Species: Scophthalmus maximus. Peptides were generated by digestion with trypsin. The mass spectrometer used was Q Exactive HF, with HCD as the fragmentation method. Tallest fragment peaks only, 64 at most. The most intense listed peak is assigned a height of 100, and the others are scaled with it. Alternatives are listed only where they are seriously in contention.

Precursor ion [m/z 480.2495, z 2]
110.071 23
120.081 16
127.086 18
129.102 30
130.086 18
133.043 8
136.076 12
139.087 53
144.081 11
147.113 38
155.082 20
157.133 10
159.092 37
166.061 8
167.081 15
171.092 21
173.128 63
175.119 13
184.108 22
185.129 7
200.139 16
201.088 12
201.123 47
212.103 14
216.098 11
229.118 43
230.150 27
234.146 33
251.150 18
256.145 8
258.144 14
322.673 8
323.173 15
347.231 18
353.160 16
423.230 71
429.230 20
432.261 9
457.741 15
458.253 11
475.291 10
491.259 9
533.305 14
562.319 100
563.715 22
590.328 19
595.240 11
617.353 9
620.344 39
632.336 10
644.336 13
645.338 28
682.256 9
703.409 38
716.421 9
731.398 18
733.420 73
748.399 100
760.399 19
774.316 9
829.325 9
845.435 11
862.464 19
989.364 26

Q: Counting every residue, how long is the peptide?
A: 8 residues long.

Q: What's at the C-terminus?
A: It is lysine (K).

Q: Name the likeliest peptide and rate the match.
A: [+57.0215]-GPWSQLSK, probability 85%

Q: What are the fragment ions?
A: y1-H2O 129.102, y1-NH3 130.086, y1 147.113, immonium W 159.092, a2 184.108, b2 212.103, y2 234.146, y3 347.231, y7(2+) 423.230, y4 475.291, y5 562.319, y6 748.399

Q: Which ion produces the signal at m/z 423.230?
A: The ion observed at m/z 423.230 is y7(2+). It represents the last 7 residues (PWSQLSK), charge 2+.

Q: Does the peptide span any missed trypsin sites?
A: Missed cleavages: none.